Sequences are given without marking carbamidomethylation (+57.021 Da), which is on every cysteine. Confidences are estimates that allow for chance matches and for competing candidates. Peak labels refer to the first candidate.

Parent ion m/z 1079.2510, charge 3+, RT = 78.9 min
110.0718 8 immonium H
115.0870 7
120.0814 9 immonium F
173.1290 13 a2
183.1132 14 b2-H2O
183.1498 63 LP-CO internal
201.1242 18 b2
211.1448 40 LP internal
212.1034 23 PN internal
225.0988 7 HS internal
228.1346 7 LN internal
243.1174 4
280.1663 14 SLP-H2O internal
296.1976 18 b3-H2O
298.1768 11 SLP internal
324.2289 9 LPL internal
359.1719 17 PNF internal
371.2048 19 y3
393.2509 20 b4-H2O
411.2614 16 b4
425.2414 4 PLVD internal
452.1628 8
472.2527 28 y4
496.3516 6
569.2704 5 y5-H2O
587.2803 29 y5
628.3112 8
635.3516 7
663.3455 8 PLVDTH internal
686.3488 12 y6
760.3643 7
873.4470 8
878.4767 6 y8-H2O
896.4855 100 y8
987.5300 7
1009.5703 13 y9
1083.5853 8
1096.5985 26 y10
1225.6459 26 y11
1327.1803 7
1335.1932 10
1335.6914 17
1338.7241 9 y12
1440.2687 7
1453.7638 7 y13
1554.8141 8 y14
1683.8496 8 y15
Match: ISLPLPNFSSLNLRETN(deam)LESLPLVDTHSK
Certainty: probable, 90%
Runners-up: none close
Modified residues: deamidation on N17
Error: +5.4 ppm
Bond coverage: 14 of 28
Order not fixed by the main ion series: I1-S2, L3-P4, L5-R14, P22-L23, H27-K29

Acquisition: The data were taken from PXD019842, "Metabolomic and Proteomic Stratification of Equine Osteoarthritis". Sample from Equus caballus. Conditions of this sample: material: synovial fluid; extract: ProteoMiner depleted. Protease for the digest: trypsin. The mass spectrometer used for acquisition was Q Exactive.